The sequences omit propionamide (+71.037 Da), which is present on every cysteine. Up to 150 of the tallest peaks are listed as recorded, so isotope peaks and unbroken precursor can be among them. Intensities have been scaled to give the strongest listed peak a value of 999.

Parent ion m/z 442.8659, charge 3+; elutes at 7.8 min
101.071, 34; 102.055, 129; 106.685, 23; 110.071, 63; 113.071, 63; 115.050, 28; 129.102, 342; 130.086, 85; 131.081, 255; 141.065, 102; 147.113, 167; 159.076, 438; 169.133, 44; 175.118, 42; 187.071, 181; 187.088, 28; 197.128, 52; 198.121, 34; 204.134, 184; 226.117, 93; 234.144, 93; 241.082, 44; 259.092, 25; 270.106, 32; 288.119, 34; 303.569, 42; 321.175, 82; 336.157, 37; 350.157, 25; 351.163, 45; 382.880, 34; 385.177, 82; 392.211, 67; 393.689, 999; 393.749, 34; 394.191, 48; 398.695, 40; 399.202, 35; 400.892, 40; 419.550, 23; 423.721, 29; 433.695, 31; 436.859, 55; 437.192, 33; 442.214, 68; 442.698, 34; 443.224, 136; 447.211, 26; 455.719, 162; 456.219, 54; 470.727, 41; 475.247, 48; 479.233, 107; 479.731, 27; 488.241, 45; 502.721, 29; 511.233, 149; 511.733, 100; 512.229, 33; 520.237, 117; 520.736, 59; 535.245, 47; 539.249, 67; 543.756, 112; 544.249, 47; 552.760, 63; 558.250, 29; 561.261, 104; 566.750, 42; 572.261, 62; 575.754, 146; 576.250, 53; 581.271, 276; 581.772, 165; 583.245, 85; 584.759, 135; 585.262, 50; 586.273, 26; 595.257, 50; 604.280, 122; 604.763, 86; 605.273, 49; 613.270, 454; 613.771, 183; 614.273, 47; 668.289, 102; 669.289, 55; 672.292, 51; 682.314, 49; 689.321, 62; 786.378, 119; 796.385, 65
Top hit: TGEENKEM[Oxidation]ASSK
Estimated probability: 99%
Mass error: -0.8 ppm
Cleavages seen: 11 of 11
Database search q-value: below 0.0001
Measured neutral mass: 1325.576 Da
Order taken from the database: none
Annotated peaks: 102.06: imm. E | 129.10: y1-18 | 130.09: y1-17 | 131.08: a2 | 141.07: b2-18 | 147.11: y1 | 159.08: b2 | 234.14: y2 | 270.11: b3-18 | 288.12: b3 | 321.18: y3 | 392.21: y4 | 398.70: y7^2 | 423.72: y8-64^2 | 436.86: precursor-18^3 | 437.19: precursor-18^3 iso1 | 455.72: y8^2 | 456.22: y8^2 iso1 | 475.25: y5-64 | 488.24: y9-64^2 | 511.23: y9-18^2 | 511.73: y9-18^2 iso1 | 512.23: y9-18^2 iso2 | 520.24: y9^2 | 520.74: y9^2 iso1 | 539.25: y5 | 552.76: y10-64^2 | 575.75: y10-18^2 | 576.25: y10-18^2 iso1 | 581.27: y11-64^2 | 581.77: y11-64^2 iso1 | 584.76: y10^2 | 585.26: y10^2 iso1 | 604.76: y11-17^2 | 613.27: y11^2 | 613.77: y11^2 iso1 | 614.27: y11^2 iso2 | 668.29: y6 | 669.29: y6 iso1 | 796.39: y7

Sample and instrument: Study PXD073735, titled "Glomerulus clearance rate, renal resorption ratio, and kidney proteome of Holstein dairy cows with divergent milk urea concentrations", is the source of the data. The sample comes from Bos taurus. Recorded for this sample: strain: German Holstein; material: kidney cortex and medulla; medium: total mixed ration, 15% crude protein. The protein sample was treated with trypsin for digestion. Measurements were performed with Q Exactive HF as the instrument.